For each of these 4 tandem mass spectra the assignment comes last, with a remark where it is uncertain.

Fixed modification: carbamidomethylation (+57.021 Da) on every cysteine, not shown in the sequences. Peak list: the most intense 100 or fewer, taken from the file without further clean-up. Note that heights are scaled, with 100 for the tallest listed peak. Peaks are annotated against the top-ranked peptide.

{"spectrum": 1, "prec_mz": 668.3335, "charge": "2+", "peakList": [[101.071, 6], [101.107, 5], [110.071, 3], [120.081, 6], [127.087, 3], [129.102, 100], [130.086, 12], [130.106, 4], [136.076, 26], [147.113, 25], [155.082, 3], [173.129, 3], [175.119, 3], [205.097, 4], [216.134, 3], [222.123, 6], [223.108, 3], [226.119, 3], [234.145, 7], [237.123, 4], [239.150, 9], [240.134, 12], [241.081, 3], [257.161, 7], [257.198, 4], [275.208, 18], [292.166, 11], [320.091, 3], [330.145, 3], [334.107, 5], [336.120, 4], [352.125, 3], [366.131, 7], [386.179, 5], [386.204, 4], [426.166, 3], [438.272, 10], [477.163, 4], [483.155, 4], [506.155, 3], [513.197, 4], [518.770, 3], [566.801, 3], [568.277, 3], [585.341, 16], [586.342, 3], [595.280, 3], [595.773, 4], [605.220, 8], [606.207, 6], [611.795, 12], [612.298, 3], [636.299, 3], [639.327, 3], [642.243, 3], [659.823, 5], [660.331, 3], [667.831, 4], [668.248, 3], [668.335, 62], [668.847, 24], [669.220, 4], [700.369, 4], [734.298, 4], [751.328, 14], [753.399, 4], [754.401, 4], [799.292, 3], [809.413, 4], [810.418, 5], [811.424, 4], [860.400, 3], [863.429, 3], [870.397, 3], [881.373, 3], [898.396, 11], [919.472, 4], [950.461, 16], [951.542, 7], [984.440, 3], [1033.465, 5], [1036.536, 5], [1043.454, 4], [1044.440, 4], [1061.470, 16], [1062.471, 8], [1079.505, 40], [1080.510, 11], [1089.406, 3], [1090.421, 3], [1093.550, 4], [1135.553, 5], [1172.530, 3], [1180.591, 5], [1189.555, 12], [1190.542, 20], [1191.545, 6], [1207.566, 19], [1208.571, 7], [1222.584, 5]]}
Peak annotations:
* 147.113 = y_1 +K
* 275.208 = y_2 +K
* 438.272 = y_3 +Y
* 585.341 = y_4 +F
* 700.369 = y_5 +N[Deamidated]
* 863.429 = y_6 +Y
* 950.461 = y_7 +S
* 1079.505 = y_8 +E
* 1207.566 = y_9 +Q
* 257.161 = b_2 +KQ
* 386.204 = b_3 +E
* 636.299 = b_5 +SY
* 751.328 = b_6 +N[Deamidated]
* 898.396 = b_7 +F
* 1189.555 = b_9 +YK
* 595.280 = b_9^2
* 129.102 = y_1-H2O
* 130.086 = y_1-NH3
* 257.198 = y_2-H2O
* 1190.542 = y_9-NH3
* 595.773 = y_9-NH3^2
* 239.150 = b_2-H2O
* 240.134 = b_2-NH3
* 734.298 = b_6-NH3
* 881.373 = b_7-NH3
* 1043.454 = b_8-H2O
* 1044.440 = b_8-NH3
* 1172.530 = b_9-NH3
* 101.107 = a_1
* 870.397 = a_7
* 659.823 = precursor-NH3^2
* 668.335 = precursor^2
* 292.166 = internal-YK
* 366.131 = internal-SYN[Deamidated]
* 426.166 = internal-YN[Deamidated]F
* 513.197 = internal-SYN[Deamidated]F
* 101.071 = Q immonium
* 120.081 = F immonium
* 136.076 = Y immonium
* 130.106 = y_1-H2O+i
* 586.342 = y_4+i
* 660.331 = precursor-NH3^2+i
* 668.847 = precursor^2+i
* 1080.510 = y_8+i
* 1191.545 = y_9-NH3+i
* 1208.571 = y_9+i
Possible sequences:
  KQESYN[Deamidated]FYKK, 99%
Intensity explained: 71%
Neutral mass: 1334.652 Da
Order not fixed by the main ion series: none

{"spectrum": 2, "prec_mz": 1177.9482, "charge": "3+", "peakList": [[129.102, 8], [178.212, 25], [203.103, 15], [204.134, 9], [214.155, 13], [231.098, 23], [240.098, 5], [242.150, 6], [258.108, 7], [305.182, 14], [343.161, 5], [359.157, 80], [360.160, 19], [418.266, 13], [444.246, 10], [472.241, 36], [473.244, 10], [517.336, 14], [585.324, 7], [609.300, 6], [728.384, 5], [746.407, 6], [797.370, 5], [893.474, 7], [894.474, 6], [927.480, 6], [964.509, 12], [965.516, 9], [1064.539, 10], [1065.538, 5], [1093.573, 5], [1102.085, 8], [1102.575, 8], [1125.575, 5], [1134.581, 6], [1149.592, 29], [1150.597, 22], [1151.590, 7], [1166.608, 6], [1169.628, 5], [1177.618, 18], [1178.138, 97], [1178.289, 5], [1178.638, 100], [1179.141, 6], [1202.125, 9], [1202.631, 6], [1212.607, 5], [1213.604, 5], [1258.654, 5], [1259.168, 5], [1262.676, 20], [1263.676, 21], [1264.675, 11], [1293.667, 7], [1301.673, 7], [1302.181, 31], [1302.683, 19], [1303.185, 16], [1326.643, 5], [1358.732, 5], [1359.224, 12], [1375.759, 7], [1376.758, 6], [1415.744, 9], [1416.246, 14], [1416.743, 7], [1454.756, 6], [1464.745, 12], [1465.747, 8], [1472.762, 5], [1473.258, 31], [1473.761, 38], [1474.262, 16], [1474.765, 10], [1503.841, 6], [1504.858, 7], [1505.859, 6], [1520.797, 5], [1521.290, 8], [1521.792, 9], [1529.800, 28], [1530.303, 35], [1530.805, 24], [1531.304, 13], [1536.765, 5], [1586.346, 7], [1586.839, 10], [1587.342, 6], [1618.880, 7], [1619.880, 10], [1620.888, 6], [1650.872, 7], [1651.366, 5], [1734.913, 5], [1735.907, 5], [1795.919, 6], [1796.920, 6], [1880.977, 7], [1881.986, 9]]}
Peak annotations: no assignments
Possible sequences: no confident match
Neutral mass: 3530.823 Da

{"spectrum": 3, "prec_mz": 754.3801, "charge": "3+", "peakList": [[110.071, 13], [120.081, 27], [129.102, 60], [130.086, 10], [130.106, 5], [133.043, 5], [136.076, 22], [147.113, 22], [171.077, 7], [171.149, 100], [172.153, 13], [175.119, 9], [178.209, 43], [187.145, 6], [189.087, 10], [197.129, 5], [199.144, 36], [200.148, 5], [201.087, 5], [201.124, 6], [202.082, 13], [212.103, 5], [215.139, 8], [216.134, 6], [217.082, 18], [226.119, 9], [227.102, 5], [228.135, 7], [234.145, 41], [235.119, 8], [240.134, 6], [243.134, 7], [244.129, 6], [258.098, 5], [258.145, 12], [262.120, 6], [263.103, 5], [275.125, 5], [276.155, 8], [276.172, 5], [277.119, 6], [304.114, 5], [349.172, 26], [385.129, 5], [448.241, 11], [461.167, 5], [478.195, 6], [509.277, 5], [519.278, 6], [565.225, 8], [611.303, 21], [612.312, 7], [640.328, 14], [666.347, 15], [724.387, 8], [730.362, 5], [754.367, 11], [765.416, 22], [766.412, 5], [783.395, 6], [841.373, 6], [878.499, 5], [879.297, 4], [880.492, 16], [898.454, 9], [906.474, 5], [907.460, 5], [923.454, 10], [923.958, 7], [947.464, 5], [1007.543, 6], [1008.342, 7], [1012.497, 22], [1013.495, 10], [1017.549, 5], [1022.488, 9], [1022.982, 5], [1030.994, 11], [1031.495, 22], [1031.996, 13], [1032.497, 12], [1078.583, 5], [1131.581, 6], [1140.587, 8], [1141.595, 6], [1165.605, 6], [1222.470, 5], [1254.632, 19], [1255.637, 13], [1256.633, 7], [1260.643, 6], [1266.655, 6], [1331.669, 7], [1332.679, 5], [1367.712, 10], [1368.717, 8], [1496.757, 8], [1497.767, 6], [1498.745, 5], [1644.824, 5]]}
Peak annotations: no assignments
Possible sequences: no peptide assigned
Neutral mass: 2260.118 Da

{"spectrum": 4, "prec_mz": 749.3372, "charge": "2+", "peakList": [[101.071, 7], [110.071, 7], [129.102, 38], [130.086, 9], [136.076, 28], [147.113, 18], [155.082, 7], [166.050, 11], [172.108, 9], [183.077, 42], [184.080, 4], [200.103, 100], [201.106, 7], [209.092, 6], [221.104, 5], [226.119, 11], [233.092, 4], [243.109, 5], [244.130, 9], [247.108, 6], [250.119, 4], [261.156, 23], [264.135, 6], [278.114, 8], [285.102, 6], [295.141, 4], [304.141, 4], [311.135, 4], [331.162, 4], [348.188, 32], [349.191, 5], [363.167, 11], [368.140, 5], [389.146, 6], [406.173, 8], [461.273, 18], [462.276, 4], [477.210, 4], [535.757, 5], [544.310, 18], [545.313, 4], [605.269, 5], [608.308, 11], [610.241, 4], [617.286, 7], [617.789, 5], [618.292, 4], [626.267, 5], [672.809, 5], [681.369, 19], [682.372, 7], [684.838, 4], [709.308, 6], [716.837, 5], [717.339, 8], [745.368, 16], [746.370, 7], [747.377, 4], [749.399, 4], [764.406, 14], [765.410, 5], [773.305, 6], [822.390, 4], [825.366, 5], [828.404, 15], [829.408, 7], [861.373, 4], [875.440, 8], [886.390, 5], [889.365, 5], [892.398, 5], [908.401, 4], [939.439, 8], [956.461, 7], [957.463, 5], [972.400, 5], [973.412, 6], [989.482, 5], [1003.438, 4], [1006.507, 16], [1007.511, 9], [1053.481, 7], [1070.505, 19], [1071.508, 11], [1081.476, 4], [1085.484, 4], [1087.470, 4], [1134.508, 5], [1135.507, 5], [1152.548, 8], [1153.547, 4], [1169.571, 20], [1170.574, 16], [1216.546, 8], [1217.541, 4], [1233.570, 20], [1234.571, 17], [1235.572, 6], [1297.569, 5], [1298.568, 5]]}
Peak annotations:
* 147.113 = y_1 +K
* 261.156 = y_2 +N
* 348.188 = y_3 +S
* 461.273 = y_4 +L
* 608.308 = y_5 +M[Oxidation]
* 745.368 = y_6 +H
* 892.398 = y_7 +M[Oxidation]
* 1134.508 = y_9 +NQ
* 1297.569 = y_10 +Y
* 200.103 = b_2 +AQ
* 363.167 = b_3 +Y
* 477.210 = b_4 +N
* 605.269 = b_5 +Q
* 889.365 = b_7 +M[Oxidation]H
* 129.102 = y_1-H2O
* 130.086 = y_1-NH3
* 244.130 = y_2-NH3
* 331.162 = y_3-NH3
* 544.310 = y_5-CH4SO
* 681.369 = y_6-CH4SO
* 828.404 = y_7-CH4SO
* 956.461 = y_8-CH4SO
* 1003.438 = y_8-NH3
* 1070.505 = y_9-CH4SO
* 1233.570 = y_10-CH4SO
* 183.077 = b_2-NH3
* 825.366 = b_7-CH4SO
* 972.400 = b_8-CH4SO
* 1085.484 = b_9-CH4SO
* 172.108 = a_2
* 861.373 = a_7
* 716.837 = precursor-CH4SO^2
* 243.109 = internal-NQ
* 250.119 = internal-YN-CO
* 278.114 = internal-YN
* 285.102 = internal-M[Oxidation]H
* 406.173 = internal-QYN
* 101.071 = Q immonium
* 110.071 = H immonium
* 136.076 = Y immonium
* 184.080 = b_2-NH3+i
* 201.106 = b_2+i
* 349.191 = y_3+i
* 462.276 = y_4+i
* 545.313 = y_5-CH4SO+i
* 682.372 = y_6-CH4SO+i
* 717.339 = precursor-CH4SO^2+i
* 746.370 = y_6+i
* 747.377 = y_6+2i
* 829.408 = y_7-CH4SO+i
* 957.463 = y_8-CH4SO+i
* 973.412 = b_8-CH4SO+i
* 1071.508 = y_9-CH4SO+i
* 1135.507 = y_9+i
* 1234.571 = y_10-CH4SO+i
* 1235.572 = y_10-CH4SO+2i
* 1298.568 = y_10+i
Possible sequences:
  AQYNQM[Oxidation]HM[Oxidation]LSNK as its M+1 isotope, 99%
Intensity explained: 70%
Neutral mass: 1496.660 Da (M+1 peak)
Order not fixed by the main ion series: A1-Q2

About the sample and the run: The sample material stems from Borreliella burgdorferi.